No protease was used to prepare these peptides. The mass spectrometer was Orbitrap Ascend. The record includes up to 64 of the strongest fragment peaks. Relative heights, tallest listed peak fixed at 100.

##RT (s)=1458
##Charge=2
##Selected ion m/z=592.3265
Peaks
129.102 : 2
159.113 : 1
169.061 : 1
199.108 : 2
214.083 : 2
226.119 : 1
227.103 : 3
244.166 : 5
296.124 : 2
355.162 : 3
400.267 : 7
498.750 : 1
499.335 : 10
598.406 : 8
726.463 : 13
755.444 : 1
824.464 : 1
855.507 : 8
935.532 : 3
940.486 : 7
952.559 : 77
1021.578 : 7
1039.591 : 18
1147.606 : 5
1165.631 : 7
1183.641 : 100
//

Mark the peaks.
244.166  y2 +PK
400.267  y3 +R
499.335  y4 +V
598.406  y5 +V
726.463  y6 +Q
855.507  y7 +E
952.559  y8 +P
1039.591  y9 +S
940.486  b9
129.102  y1-H2O
935.532  y8-NH3
1021.578  y9-H2O
214.083  b3-H2O
1183.641  parent
199.108  internal-PE-CO
227.103  internal-PE
355.162  internal-PEQ

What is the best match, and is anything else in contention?
GSSPEQVVRPK
Est. probability: 99%

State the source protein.
E3 ubiquitin-protein ligase Praja-2 (PJA2, O43164), residues 307 to 317.